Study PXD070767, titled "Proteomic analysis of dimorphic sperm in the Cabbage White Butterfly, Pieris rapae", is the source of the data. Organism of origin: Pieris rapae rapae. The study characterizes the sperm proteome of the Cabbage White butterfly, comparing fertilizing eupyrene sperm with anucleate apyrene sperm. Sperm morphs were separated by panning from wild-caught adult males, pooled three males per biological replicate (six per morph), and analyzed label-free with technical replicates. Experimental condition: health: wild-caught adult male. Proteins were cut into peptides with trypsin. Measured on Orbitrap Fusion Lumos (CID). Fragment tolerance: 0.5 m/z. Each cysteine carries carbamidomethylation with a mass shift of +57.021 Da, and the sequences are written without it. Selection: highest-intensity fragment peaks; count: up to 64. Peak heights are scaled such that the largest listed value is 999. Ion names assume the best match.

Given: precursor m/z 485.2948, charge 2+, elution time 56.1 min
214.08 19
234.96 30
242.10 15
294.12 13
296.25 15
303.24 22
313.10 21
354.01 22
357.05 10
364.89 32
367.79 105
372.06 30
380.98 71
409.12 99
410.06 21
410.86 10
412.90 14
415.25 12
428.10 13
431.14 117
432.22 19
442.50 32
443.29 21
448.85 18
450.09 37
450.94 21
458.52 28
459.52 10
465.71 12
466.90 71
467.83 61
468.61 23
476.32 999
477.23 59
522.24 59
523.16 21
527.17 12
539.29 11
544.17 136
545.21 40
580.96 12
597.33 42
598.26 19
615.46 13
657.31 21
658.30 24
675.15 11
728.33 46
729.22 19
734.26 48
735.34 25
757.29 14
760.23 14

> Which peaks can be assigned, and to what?
y2 +QR = 303.24, y3 +Q = 431.14, y4 +L = 544.17, y5 +L = 657.31, y6 +A = 728.33, b3 +QIA = 313.10, b4-NH3 = 409.12, b5-NH3 = 522.24, precursor-H2O 2+ = 476.32, b4-NH3 iso1 = 410.06, y3 iso1 = 432.22, b5-NH3 iso1 = 523.16, y4 iso1 = 545.21, y6 iso1 = 729.22

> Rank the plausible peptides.
1. QIALLQQR, 98%

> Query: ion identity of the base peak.
Ion precursor-H2O 2+ is the peak at m/z 476.32: the whole peptide after loss of water.

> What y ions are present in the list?
y2, y3, y4, y5 and y6.

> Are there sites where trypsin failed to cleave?
No site was missed.

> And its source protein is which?
Uncharacterized protein (PIBRA_LOCUS14461, A0A9P0U436, Pieris brassicae), residues 684 to 691; it is shared, with other genes numbering 1.